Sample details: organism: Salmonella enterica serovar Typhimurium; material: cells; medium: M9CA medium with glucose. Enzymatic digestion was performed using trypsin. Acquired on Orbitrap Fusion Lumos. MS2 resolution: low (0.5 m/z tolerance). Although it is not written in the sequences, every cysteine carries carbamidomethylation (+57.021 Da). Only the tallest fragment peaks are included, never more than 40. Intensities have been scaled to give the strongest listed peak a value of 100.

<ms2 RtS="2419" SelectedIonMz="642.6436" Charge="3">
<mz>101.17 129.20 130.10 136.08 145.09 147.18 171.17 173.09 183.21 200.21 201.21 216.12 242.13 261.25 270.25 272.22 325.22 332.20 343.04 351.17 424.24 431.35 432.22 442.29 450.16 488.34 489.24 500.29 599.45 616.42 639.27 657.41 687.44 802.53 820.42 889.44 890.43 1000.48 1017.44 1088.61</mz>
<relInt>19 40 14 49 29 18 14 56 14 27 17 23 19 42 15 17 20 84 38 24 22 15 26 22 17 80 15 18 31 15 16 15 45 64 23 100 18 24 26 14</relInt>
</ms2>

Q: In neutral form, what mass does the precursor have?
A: Computed: 1924.909 Da. Method: (m/z − 1.00728) × 3.

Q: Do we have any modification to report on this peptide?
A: No modification to report.

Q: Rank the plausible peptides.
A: ATSTVTGGYAQSDAQGVANK (secure, 99%)

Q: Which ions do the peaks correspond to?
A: 889.44 [y9], 332.20 [y3], 488.34 [y5], 802.53 [y8], 173.09 [b2], 136.08 [imm Y], 687.44 [y7], 261.25 [y2], 129.20 [y1-H2O], 145.09 [a2], 1017.44 [y10], 1000.48 [y10-NH3], 820.42 [b9-H2O], 216.12 [y4^2+], 442.29 [b5-H2O], 242.13 [b3-H2O], 147.18 [y1], 500.29 [y10-H2O^2+], 616.42 [y6], 489.24 [y5 13C], 657.41 [b8-H2O], 431.35 [y4], 1088.61 [y11]

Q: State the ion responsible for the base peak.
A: The ion observed at m/z 889.44 is y9. It represents the last 9 residues (SDAQGVANK), charge 1+.